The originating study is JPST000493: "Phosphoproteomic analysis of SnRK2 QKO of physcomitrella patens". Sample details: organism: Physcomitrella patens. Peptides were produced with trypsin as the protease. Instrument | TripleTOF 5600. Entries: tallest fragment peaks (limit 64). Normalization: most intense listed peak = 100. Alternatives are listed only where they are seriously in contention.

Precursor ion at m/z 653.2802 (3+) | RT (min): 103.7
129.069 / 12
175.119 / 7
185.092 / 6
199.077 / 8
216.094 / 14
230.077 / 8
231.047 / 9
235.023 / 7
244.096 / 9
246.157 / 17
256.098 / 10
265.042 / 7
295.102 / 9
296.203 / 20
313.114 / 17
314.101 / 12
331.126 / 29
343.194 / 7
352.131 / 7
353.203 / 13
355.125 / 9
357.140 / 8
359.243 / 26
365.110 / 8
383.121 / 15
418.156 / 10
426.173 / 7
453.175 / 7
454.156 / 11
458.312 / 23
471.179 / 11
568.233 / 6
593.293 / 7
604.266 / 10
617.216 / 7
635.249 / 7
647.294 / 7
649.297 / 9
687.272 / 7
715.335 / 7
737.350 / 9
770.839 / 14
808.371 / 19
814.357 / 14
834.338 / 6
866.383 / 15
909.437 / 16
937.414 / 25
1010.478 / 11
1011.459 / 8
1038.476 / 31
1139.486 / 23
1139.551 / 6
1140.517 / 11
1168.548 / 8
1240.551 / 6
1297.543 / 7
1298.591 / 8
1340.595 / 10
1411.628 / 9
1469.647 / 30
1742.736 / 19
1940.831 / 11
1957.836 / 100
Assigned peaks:
ion	m/z
y1	175.119
b2	216.094
int. GDG	230.077
y2	246.157
b3-H2O	313.114
b3-NH3	314.101
b3	331.126
y3	359.243
b4	418.156
y4	458.312
b5-H2O	471.179
y10++	649.297
y13++	770.839
y14++	814.357
y5	866.383
y6	937.414
y7	1038.476
y9	1240.551
y12	1469.647
y15	1742.736
Matches:
#1 TNDSAGDGTTTAC[+305.0682]VLAR, highly likely, 90%
Precursor mass error: +1.8 ppm
Explained intensity: 40%
Backbone bonds with an ion: 13 of 16
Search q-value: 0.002